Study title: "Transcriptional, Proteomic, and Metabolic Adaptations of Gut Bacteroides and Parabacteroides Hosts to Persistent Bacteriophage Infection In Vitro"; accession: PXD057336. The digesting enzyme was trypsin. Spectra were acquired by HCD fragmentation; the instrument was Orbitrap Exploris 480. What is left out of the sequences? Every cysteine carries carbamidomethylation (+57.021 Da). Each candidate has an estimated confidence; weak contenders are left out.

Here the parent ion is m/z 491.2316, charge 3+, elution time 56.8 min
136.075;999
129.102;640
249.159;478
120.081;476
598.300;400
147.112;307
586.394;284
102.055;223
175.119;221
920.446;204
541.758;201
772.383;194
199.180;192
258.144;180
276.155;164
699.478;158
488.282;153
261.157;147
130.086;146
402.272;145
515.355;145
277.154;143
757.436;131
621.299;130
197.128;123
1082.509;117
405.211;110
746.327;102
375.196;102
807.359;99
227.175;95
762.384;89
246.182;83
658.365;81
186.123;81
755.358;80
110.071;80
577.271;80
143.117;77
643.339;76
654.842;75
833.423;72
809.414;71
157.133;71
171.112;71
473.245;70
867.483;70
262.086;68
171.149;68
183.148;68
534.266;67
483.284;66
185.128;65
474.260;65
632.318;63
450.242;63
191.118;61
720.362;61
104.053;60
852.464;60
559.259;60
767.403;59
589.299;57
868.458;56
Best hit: DNEHLM(ox)DLLNNK 90%
Monoisotopic mass: 1470.6773 Da
Precursor mass error: -2.9 ppm
Matched intensity: 20%
Backbone bonds with an ion: 4 of 11
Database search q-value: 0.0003
Measured neutral mass: 1470.673 Da
Residues whose order the peaks leave open: D1-L8
Ion assignments: 102.06: imm E; 104.05: imm M; 110.07: imm H; 129.10: y1-H2O; 130.09: y1-NH3; 147.11: y1; 261.16: y2; 375.20: y3; 488.28: y4
Another precursor seems to contribute: KTLENGEIALGVVK [z=3] - 246.18: y2; 402.27: y4; 515.36: y5; 586.39: y6; 643.34: b6; 699.48: y7; 772.38: b7